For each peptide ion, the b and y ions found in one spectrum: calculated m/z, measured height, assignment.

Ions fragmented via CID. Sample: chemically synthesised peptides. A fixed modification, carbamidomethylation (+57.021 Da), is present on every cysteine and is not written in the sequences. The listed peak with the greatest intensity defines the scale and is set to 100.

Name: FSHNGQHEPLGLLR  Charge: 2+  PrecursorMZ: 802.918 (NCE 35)
235.11 1 b2
288.20 4 y2
372.17 5 b3
399.25 1 y7^2
401.29 3 y3
458.31 9 y4
469.20 1 b8^2
486.21 5 b4
543.23 7 b5
560.32 5 y10^2
571.39 4 y5
574.27 2 b10^2
617.34 15 y11^2
659.32 4 b12^2
668.45 100 y6
671.29 18 b6
685.87 95 y12^2
715.86 4 b13^2
729.38 19 y13^2
797.49 7 y7
808.35 4 b7
934.55 44 y8
937.39 43 b8
1034.44 1 b9
1062.61 7 y9
1119.63 30 y10
1147.53 7 b10
1204.55 4 b11
1233.67 23 y11
1317.63 6 b12
1370.73 1 y12
1430.72 9 b13
1457.76 1 y13

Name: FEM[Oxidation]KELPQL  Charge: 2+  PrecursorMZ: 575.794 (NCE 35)
260.16 5 y2
277.12 8 b2
341.15 1 b5^2
357.21 82 y3
364.22 1 y6^2
397.69 1 b6^2
424.15 3 b3
437.74 2 y7^2
446.22 3 b7^2
470.30 10 y4
502.26 16 y8^2
510.25 91 b8^2
552.25 8 b4
599.34 1 y5
681.29 8 b5
727.43 7 y6
794.38 100 b6
874.47 18 y7
891.43 6 b7
1003.51 1 y8
1019.49 3 b8

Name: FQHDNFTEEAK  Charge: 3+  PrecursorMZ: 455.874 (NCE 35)
147.11 3 y1
174.10 1 y3^2
207.10 1 b3^2
218.15 32 y2
238.62 1 y4^2
264.61 7 b4^2
276.13 8 b2
289.15 16 y5^2
321.64 11 b5^2
347.19 9 y3
362.68 11 y6^2
395.17 29 b6^2
413.19 6 b3
419.70 7 y7^2
445.69 17 b7^2
476.24 57 y4
477.21 14 y8^2
510.21 5 b8^2
528.22 13 b4
545.74 13 y9^2
574.74 25 b9^2
577.28 100 y5
609.77 10 y10^2
610.25 10 b10^2
642.26 21 b5
724.35 11 y6
789.33 10 b6
838.39 3 y7
890.38 2 b7
953.42 1 y8
1019.42 1 b8
1090.48 1 y9
1148.46 1 b9

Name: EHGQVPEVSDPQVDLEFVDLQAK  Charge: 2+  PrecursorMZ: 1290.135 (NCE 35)
452.19 2 b4
459.29 4 y4
551.26 14 b5
574.32 5 y5
588.27 1 b11^2
648.31 1 b6
652.30 1 b12^2
673.39 3 y6
701.83 1 b13^2
751.40 1 y13^2
759.35 3 b14^2
777.35 2 b7
820.46 5 y7
852.43 1 y15^2
876.42 6 b8
880.41 1 b16^2
949.50 5 y8
953.94 1 b17^2
963.45 3 b9
966.48 1 y17^2
1003.48 1 b18^2
1015.01 9 y18^2
1062.58 13 y9
1064.54 2 y19^2
1078.48 27 b10
1117.53 1 b20^2
1128.57 1 y20^2
1157.08 11 y21^2
1175.53 1 b11
1177.61 10 y10
1181.56 1 b21^2
1217.08 2 b22^2
1225.61 8 y22^2
1276.68 2 y11
1303.59 1 b12
1402.66 3 b13
1404.74 1 y12
1501.79 100 y13
1517.69 4 b14
1616.82 9 y14
1630.77 2 b15
1703.85 21 y15
1759.81 3 b16
1802.92 6 y16
1906.88 1 b17
1931.96 1 y17

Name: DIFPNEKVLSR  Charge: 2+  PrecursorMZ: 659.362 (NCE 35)
229.12 7 b2
262.15 3 y2
301.70 1 y5^2
366.22 1 y6^2
375.24 6 y3
376.19 4 b3
423.25 7 y7^2
471.77 100 y8^2
473.24 2 b4
474.30 9 y4
545.31 90 y9^2
572.31 2 b10^2
587.28 2 b5
601.85 36 y10^2
602.40 36 y5
716.33 3 b6
731.44 7 y6
844.42 1 b7
845.48 8 y7
942.54 62 y8
943.49 21 b8
1056.57 1 b9
1089.61 6 y9
1143.60 2 b10